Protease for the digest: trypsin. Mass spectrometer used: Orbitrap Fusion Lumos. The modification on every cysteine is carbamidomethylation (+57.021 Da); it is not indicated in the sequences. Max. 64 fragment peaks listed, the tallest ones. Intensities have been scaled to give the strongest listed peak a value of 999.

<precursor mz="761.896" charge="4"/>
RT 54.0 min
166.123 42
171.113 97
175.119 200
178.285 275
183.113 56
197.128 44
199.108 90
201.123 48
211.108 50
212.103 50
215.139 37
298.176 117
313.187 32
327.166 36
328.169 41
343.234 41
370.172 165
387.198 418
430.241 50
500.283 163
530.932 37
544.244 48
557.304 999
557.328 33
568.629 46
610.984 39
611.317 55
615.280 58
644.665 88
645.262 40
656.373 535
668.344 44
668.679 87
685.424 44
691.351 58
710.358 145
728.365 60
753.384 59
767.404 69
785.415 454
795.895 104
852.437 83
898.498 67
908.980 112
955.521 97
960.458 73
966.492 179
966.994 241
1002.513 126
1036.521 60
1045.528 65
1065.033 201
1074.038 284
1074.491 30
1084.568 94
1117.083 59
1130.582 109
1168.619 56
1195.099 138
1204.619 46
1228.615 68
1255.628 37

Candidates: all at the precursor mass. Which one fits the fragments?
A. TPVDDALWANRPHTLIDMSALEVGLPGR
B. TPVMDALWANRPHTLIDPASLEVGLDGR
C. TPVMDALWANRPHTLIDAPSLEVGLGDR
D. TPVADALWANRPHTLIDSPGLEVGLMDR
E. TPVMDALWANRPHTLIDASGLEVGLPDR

Answer: E

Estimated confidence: 99%
Fragment annotation: 557.304 y5, 656.373 y6, 785.415 y7, 387.198 y3, 1074.038 b20²⁺, 966.994 b17²⁺+i, 1065.033 b20-H2O²⁺, 175.119 y1, 966.492 b17²⁺, 370.172 y3-NH3, 500.283 y4, 710.358 b7-H2O, 1195.099 b22²⁺, 298.176 b3, 908.980 b16²⁺, 1130.582 b21²⁺, 795.895 b14²⁺, 171.113 a2, 955.521 y9, 199.108 b2, 644.665 b17³⁺, 668.679 b18³⁺+i, 852.437 b15²⁺, 767.404 y7-H2O, 1228.615 y12, 898.498 y8, 1045.528 b19²⁺, 728.365 b7, 1036.521 b19-H2O²⁺, 615.280 b6, 544.244 b5, 568.629 b15³⁺, 668.344 b18³⁺, 197.128 int(PV), 328.169 int(PVM), 215.139 int(TL), 1255.628 b11, 530.932 b14³⁺